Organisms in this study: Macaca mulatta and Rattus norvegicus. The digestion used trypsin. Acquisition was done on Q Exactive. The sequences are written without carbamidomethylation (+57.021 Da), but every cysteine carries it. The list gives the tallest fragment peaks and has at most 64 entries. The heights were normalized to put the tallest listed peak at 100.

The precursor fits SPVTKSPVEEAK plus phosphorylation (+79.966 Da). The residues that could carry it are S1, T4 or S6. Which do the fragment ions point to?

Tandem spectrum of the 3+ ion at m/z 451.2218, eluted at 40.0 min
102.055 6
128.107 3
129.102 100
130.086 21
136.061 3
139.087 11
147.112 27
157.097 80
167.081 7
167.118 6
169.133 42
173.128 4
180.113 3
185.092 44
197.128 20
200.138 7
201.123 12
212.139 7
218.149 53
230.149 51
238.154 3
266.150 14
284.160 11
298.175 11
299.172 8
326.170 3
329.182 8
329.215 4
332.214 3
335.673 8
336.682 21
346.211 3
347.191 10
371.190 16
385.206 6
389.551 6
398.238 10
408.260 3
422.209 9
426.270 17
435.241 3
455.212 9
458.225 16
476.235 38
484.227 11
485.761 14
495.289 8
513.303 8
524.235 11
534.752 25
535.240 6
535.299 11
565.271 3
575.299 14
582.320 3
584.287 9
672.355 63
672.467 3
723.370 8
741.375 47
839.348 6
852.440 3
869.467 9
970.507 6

site: S6 | peptide: SPVTKS[Phospho]PVEEAK. Modification at S6 explains b4 at 385.206, y8++ at 484.227 and b5 at 513.303; modification at T4 does not. What is seen for b2 at 185.092, y8++ at 484.227 and y9++ at 534.752 fits S6 and does not fit S1.

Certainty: high
Peaks accounted for:
  147.112 y1
  218.149 y2
  347.191 y3
  476.235 y4
  575.299 y5
  672.355 y6
  336.682 y6++
  839.348 y7
  484.227 y8++
  534.752 y9++
  584.287 y10++
  422.209 y11+++
  185.092 b2
  284.160 b3
  385.206 b4
  513.303 b5
  129.102 y1-H2O
  130.086 y1-NH3
  200.138 y2-H2O
  201.123 y2-NH3
  329.182 y3-H2O
  458.225 y4-H2O
  741.375 y7-H3PO4
  371.190 y7-H3PO4++
  869.467 y8-H3PO4
  435.241 y8-H3PO4++
  485.761 y9-H3PO4++
  535.299 y10-H3PO4++
  167.081 b2-H2O
  266.150 b3-H2O
  495.289 b5-H2O
  582.320 b6-H3PO4
  157.097 a2
  169.133 internal PV-CO
  197.128 internal PV
  212.139 internal TK-H2O
  230.149 internal TK
  298.175 internal PVT
  326.170 internal PVE
  329.215 internal VTK
  426.270 internal PVTK
  455.212 internal PVEE
  102.055 imm E